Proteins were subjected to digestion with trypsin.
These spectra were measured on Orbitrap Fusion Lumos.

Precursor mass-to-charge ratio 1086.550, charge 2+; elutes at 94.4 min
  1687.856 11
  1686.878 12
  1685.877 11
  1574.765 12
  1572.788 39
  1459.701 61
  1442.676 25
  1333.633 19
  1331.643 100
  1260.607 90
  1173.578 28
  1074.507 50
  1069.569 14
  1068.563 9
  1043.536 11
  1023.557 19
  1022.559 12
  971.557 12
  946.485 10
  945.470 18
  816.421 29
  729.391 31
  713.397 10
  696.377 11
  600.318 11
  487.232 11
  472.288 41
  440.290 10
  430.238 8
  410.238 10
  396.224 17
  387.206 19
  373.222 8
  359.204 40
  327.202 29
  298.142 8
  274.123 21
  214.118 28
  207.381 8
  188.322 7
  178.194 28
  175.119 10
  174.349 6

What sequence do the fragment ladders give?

With a charge of 2+, the precursor at m/z 1086.550 amounts to 2171.085 Da as a neutral molecule.

Beginning at water plus a proton (19.018), read the y ions from the C-terminus:
y1 175.119: +156.101 = R
y3 359.204: +184.085 = a gap that fits P + S (order open)
y4 430.238: +71.034 = A
y ion 729.391: +299.153 = a gap that fits L/I + W (order open)
y ion 816.421: +87.030 = S
y ion 945.470: +129.049 = E
y ion 1074.507: +129.037 = E
y ion 1173.578: +99.071 = V
y ion 1260.607: +87.029 = S
y ion 1331.643: +71.036 = A
y ion 1459.701: +128.058 = Q
y ion 1572.788: +113.087 = L/I
y ion 1685.877: +113.089 = L/I
The last y ion falls 486.22 short of MH+, which corresponds to an unread stretch

b ladder, read from the N-terminal end, beginning with a proton (1.007):
b2 214.118: +213.111 = a gap that fits G + R, or N + V (order open)
b3 327.202: +113.084 = L/I
b4 487.232: +160.030 = C(+57.02)
b5 600.318: +113.086 = L/I
b6 713.397: +113.079 = L/I

Sequence with mass gaps: <gap 213.111>LC(cam)LLQASVEES<gap 299.153>A<gap 184.085>R. Leu and Ile weigh the same, so both are written L.

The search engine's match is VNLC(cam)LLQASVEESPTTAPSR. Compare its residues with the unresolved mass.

- VN: calculated 213.111, observed 213.111
- PTT: calculated 299.148, observed 299.153
- PS: calculated 184.085, observed 184.085
The whole peptide comes to 2171.089 Da, against 2171.085 measured.

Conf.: 99%
Labelled peaks:
1331.643: y13
1260.607: y12
1459.701: y14
1074.507: y10
359.204: y3
1572.788: y15
729.391: y7
816.421: y8
327.202: b3
1173.578: y11
214.118: b2
1442.676: y14-NH3
274.123: internal LC(cam)
387.206: internal LC(cam)L
945.470: y9
1686.878: y16 M+1
600.318: b5
696.377: b6-NH3
1685.877: y16
487.232: b4
175.119: y1
713.397: b6
430.238: y4